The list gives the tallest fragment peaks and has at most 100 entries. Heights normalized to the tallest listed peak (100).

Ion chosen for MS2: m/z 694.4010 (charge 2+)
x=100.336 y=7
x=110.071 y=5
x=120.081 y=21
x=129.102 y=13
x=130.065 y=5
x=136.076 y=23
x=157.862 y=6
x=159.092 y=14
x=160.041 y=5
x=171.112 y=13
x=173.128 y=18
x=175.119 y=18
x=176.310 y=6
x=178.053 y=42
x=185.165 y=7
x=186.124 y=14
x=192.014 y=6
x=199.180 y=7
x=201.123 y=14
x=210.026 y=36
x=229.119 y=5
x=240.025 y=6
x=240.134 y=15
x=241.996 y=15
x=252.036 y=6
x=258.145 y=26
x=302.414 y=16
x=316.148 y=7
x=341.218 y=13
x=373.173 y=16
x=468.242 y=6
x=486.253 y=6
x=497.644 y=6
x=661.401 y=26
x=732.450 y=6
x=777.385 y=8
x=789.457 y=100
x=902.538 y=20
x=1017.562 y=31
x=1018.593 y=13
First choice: LGSIDIGAPILYR
Confidence in the match: high, 99%
Close rivals: none in contention
Modifications: none; Calculated monoisotopic mass: 1386.7871 Da; Precursor mass error: +0.2 ppm; Matched intensity: 56%; Neutral mass: 1386.787 Da; Residues whose order the peaks leave open: L1-G2, P9-Y12
Marked peaks: {"Imm-Y": 136.076, "b2": 171.112, "internal SI-CO": 173.128, "y1": 175.119, "internal SI": 201.123, "internal ID": 229.119, "b3-H2O": 240.134, "b3": 258.145, "internal SID": 316.148, "internal GSID": 373.173, "b5-H2O": 468.242, "b5": 486.253, "y5": 661.401, "y6": 732.450, "y7": 789.457, "y8": 902.538, "y9": 1017.562}

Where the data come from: Proteins were subjected to digestion with trypsin. Instrument of acquisition: Orbitrap Fusion. Fragments with a clear isotope pattern were recalculated as singly charged ions.